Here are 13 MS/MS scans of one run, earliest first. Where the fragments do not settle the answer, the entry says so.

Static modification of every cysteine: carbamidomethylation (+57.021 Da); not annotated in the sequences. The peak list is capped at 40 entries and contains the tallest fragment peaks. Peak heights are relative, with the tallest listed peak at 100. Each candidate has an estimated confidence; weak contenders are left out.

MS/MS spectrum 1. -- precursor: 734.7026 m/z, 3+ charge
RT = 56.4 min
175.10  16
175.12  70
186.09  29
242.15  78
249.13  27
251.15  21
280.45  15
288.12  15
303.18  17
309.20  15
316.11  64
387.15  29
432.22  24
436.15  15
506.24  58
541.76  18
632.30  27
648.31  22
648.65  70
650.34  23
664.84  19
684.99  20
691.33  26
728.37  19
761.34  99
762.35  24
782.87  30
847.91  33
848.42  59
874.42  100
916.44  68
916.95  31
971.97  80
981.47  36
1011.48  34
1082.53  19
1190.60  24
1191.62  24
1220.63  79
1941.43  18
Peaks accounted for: 175.12 y(1) | 242.15 b(2) | 251.15 internal HI | 303.18 y(3) | 316.11 internal EEG | 387.15 internal AEEG | 432.22 y(4) | 506.24 y(9)++ | 541.76 y(10)++ | 632.30 y(6) | 728.37 p-H2O+++ | 761.34 y(7) | 782.87 y(14)-NH3++ | 847.91 y(15)++ | 848.42 y(15)++ iso1 | 874.42 y(8) | 916.44 y(16)++ | 971.97 y(17)-NH3++ | 1011.48 y(9) | 1082.53 y(10) | 1190.60 b(10)
Candidate sequences:
1. LQQHIQELEAHLEAEEGAR with an M+1 precursor (prob. 0.90)

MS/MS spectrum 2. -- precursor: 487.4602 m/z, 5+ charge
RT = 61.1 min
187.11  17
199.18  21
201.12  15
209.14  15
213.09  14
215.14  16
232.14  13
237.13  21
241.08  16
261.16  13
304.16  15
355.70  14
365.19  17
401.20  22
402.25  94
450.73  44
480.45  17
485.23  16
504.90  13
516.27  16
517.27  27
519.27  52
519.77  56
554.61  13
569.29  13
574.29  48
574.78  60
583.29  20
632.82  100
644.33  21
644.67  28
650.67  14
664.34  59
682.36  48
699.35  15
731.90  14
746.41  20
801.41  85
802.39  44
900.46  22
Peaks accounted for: 209.14 internal HV-CO | 232.14 y(2) | 237.13 internal HV | 241.08 b(2)-NH3 | 365.19 internal VQH | 401.20 y(7)++ | 402.25 y(4) | 450.73 y(8)++ | 517.27 y(5) | 519.27 y(9)++ | 519.77 y(9)++ iso1 | 574.29 y(10)-H2O++ | 574.78 y(10)-NH3++ | 583.29 y(10)++ | 632.82 y(11)++ | 664.34 y(6) | 682.36 y(12)++ | 731.90 y(13)++ | 801.41 y(7) | 900.46 y(8)
Candidate sequences:
1. QEILENKDVVVQHVHFDGLGR with an M+1 precursor (prob. 0.90)

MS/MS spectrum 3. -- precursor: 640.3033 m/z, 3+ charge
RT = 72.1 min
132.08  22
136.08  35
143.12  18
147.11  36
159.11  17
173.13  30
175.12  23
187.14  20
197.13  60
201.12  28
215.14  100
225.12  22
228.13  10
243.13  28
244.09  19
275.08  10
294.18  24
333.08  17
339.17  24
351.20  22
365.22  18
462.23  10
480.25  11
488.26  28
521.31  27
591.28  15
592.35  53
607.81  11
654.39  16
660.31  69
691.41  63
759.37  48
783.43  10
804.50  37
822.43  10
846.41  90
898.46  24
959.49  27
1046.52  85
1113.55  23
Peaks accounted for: 147.11 y(1) | 173.13 internal IS-CO | 201.12 internal IS | 215.14 a(2) | 225.12 b(2)-H2O | 228.13 internal LN | 243.13 b(2) | 244.09 internal GDA | 275.08 internal NC | 333.08 internal CGD | 339.17 b(3)-H2O | 351.20 y(3) | 480.25 y(9)++ | 488.26 y(4) | 660.31 y(6) | 759.37 y(7) | 846.41 y(8) | 959.49 y(9) | 1046.52 y(10)
Candidate sequences:
1. ELNCGDAISLSVGDHFGK (prob. 0.99)

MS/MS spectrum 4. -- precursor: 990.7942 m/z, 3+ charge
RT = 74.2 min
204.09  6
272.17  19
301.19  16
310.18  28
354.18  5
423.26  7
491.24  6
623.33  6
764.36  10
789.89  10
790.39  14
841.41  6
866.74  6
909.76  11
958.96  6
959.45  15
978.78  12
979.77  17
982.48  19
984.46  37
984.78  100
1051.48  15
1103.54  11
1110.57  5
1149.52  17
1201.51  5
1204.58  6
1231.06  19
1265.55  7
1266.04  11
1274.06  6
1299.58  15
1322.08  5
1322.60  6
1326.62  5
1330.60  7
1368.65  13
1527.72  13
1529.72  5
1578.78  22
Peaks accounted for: 310.18 y(2) | 354.18 b(3)-H2O | 423.26 y(3) | 491.24 b(4)-H2O | 623.33 y(5) | 764.36 y(13)++ | 982.48 y(8) | 984.46 p-H2O+++ | 984.78 p-NH3+++ | 1110.57 y(9) | 1149.52 y(20)++ | 1231.06 y(21)++ | 1265.55 b(22)-NH3++ | 1274.06 b(22)++ | 1299.58 y(22)++ | 1322.08 b(23)-NH3++ | 1330.60 b(23)++ | 1527.72 y(13)
Candidate sequences:
1. QDKHYGYNSYSVSNSEKDIMAEIYK with an M+1 precursor (prob. 0.90)

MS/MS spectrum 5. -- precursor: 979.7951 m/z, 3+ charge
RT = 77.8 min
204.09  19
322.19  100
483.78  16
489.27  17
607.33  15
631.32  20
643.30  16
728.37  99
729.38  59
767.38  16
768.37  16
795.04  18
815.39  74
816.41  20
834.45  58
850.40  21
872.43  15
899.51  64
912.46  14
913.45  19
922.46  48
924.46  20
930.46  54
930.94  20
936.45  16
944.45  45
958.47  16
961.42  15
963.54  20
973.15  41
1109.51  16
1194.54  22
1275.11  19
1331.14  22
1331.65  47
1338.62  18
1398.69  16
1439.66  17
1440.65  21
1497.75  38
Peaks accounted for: 322.19 y(2) | 631.32 y(5) | 643.30 b(11)++ | 728.37 y(6) | 815.39 y(7) | 944.45 y(8) | 1194.54 y(10) | 1338.62 y(12) | 1398.69 b(12) | 1439.66 y(13) | 1440.65 y(13) iso1 | 1497.75 b(13)
Candidate sequences:
1. GQVTLYEHNNELVTGSSYESPPPDFR with an M+1 precursor (prob. 0.90)

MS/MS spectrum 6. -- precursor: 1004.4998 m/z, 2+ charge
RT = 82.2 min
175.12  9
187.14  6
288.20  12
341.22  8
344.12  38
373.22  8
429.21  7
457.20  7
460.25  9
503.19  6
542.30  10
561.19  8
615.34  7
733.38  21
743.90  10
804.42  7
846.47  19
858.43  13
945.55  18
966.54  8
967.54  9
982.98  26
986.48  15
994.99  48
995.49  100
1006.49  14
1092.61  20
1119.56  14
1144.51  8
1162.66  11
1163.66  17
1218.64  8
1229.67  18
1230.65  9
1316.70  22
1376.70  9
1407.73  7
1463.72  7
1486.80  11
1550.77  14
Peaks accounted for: 175.12 y(1) | 373.22 y(3) | 460.25 y(4) | 503.19 b(4)-H2O | 542.30 y(5)-NH3 | 561.19 b(5)-NH3 | 615.34 y(11)++ | 733.38 y(7) | 743.90 y(14)++ | 846.47 y(8) | 858.43 y(16)++ | 994.99 p-H2O++ | 995.49 p-NH3++ | 1092.61 y(10) | 1144.51 b(10)-NH3 | 1229.67 y(11) | 1316.70 y(12) | 1486.80 y(14)
Candidate sequences:
1. QYNDGLSHFVISSVSPTR with an M+1 precursor (prob. 0.90)

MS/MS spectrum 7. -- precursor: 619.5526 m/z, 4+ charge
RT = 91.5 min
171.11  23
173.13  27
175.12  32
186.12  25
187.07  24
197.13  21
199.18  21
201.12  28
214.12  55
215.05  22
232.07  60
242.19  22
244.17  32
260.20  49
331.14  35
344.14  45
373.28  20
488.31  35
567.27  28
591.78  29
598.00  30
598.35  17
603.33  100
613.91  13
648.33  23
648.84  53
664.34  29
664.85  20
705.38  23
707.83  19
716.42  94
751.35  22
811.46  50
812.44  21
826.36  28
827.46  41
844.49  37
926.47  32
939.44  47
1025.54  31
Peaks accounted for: 232.07 b(2) | 242.19 y(2)-H2O | 260.20 y(2) | 331.14 b(3) | 344.14 internal LDD | 373.28 y(3) | 488.31 y(4) | 567.27 b(5) | 591.78 b(11)++ | 603.33 y(5) | 707.83 b(13)++ | 716.42 y(6) | 751.35 b(14)++ | 826.36 b(8) | 827.46 y(7)-NH3 | 844.49 y(7) | 939.44 b(9)
Candidate sequences:
1. ACVVHGSDLKDMTSEQLDDILK with an M+1 precursor (prob. 0.90)

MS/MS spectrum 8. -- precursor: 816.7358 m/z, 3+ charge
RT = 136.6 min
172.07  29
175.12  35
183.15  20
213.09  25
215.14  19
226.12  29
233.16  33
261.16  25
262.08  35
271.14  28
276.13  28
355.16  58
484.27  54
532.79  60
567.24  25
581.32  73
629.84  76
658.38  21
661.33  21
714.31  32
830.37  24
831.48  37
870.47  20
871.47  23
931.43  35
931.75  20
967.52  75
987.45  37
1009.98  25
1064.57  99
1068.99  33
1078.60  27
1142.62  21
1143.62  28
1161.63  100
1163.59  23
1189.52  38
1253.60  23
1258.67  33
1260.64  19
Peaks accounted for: 175.12 y(1) | 213.09 internal PD | 226.12 internal QP | 276.13 internal FQ | 355.16 internal PQE | 484.27 y(8)++ | 532.79 y(9)++ | 567.24 internal PQEPD | 581.32 y(10)++ | 629.84 y(11)++ | 658.38 y(5) | 714.31 internal PQEPDF | 830.37 b(7) | 870.47 y(7) | 967.52 y(8) | 1064.57 y(9) | 1143.62 y(10)-H2O | 1161.63 y(10) | 1189.52 b(10) | 1258.67 y(11)
Candidate sequences:
1. EAFQPQEPDFPPPPPDLEQLR with an M+1 precursor (prob. 0.90)

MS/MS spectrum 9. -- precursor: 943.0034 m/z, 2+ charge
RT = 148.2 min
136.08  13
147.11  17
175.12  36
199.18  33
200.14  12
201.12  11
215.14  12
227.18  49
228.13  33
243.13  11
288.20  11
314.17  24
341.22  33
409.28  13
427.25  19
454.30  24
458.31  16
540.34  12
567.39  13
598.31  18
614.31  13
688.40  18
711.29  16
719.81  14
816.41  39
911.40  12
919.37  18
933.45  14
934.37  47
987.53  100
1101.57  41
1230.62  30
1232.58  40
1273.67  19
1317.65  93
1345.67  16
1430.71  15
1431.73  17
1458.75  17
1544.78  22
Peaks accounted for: 175.12 y(1) | 199.18 a(2) | 200.14 internal LN-CO | 201.12 internal LS | 227.18 b(2) | 228.13 internal LN | 288.20 y(2) | 341.22 internal LLN | 454.30 b(4) | 458.31 y(4) | 567.39 b(5) | 688.40 y(6) | 987.53 y(9) | 1101.57 y(10) | 1230.62 y(11) | 1317.65 y(12) | 1544.78 y(14)
Candidate sequences:
1. LLLNLSENPAMTEGLLR with an M+1 precursor (prob. 0.90)

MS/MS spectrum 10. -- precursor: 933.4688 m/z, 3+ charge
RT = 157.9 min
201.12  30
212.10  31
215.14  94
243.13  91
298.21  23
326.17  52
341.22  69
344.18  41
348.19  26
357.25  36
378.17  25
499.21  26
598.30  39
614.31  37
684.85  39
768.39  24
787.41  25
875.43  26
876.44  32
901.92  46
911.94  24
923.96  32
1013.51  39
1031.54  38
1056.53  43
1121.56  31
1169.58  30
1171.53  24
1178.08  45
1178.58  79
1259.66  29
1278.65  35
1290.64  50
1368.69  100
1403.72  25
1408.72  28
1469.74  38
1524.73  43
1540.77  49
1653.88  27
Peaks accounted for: 201.12 internal TV | 215.14 a(2) | 243.13 b(2) | 326.17 b(3)-H2O | 344.18 b(3) | 348.19 y(3) | 684.85 y(11)++ | 1056.53 y(18)++ | 1169.58 y(20)-NH3++ | 1178.08 y(20)++ | 1178.58 y(20)++ iso1 | 1368.69 y(11) | 1469.74 y(12) | 1540.77 y(13) | 1653.88 y(14)
Candidate sequences:
1. IETVNESWNALATPSDKLFFWNSK with an M+1 precursor (prob. 0.90)

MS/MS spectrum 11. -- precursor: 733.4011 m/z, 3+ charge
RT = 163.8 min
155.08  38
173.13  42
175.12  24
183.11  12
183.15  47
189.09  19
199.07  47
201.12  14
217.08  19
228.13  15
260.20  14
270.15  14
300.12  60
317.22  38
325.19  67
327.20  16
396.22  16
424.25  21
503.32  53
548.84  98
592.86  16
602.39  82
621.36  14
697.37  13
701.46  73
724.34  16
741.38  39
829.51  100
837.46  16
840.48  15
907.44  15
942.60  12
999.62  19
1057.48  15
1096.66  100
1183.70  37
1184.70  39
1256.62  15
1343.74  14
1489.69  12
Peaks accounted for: 155.08 internal PG | 189.09 a(2) | 199.07 b(2)-H2O | 217.08 b(2) | 228.13 internal LN | 260.20 y(2) | 300.12 b(3)-H2O | 317.22 y(3) | 325.19 internal PLN | 327.20 internal LNV | 424.25 internal PLNV | 503.32 y(5) | 548.84 y(11)++ | 602.39 y(6) | 697.37 internal PLNVLC | 701.46 y(7) | 724.34 b(7)-NH3 | 741.38 b(7) | 829.51 y(8) | 942.60 y(9) | 999.62 y(10) | 1096.66 y(11) | 1183.70 y(12) | 1184.70 y(12) iso1 | 1343.74 y(13)
Candidate sequences:
1. DTTPLNVLCSPGIQVVSVGIK with an M+1 precursor (prob. 0.90)

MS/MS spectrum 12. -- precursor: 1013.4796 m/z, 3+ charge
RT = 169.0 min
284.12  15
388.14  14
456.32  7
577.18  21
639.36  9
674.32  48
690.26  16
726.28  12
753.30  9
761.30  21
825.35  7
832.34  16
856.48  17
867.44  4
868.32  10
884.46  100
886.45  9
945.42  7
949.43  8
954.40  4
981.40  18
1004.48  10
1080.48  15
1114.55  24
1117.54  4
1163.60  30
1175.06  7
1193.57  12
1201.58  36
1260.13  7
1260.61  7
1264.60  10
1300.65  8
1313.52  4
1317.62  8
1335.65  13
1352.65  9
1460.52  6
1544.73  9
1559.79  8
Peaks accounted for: 674.32 y(5) | 867.44 y(7)-NH3 | 884.46 y(7) | 886.45 y(15)++ | 1114.55 y(9) | 1117.54 y(19)++ | 1175.06 y(20)++ | 1201.58 y(10) | 1260.13 y(22)++ | 1300.65 y(11) | 1317.62 y(23)++ | 1544.73 y(13)
Candidate sequences:
1. TSNTDGIDSFLDKVDEVSTEPIPESWR with an M+1 precursor (prob. 0.80)
2. TSN[+0.9840]TDGIDSFLDKVDEVSTEPIPESWR (prob. 0.10)

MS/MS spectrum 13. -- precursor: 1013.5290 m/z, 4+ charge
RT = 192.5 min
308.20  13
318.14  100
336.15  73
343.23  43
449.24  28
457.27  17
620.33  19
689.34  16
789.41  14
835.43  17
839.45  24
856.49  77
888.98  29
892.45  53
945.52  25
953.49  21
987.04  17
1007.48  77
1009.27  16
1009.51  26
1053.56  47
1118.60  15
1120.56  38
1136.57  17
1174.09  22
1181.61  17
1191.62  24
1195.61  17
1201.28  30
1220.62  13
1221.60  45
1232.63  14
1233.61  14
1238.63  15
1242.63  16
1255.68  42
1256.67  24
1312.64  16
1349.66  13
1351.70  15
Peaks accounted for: 308.20 internal LPP | 318.14 b(3)-H2O | 336.15 b(3) | 343.23 y(3) | 449.24 b(4) | 457.27 y(4) | 620.33 y(5) | 835.43 y(7) | 892.45 y(8) | 1007.48 y(9) | 1120.56 y(10) | 1136.57 y(31)+++ | 1174.09 y(21)++ | 1201.28 y(33)+++ | 1221.60 y(11) | 1233.61 y(22)-H2O++ | 1242.63 y(22)++ | 1349.66 y(12)
Candidate sequences:
1. STFLPPLPTSVQNLAHPPEVVLTDFQTLDGSQYNPVK with an M+1 precursor (prob. 0.85)

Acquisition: The sample was obtained from Homo sapiens. FFPE deparaffinized in xylene/ethanol; SDS/deoxycholate lysis, heat, modified FASP tryptic digestion, ethyl acetate surfactant removal; nanoLC C18 50 cm 180 min gradient, Q Exactive Plus positive mode, top-12 HCD, label-free. Sample conditions: material: colon mucosal biopsy (sigmoid colon); clinical group: healthy; treatment: snap frozen; time: 0 min before stabilization; method: label-free nanoLC-MS/MS, Q Exactive Plus, positive HCD. Digest: trypsin. The technique used to fragment the peptides was HCD.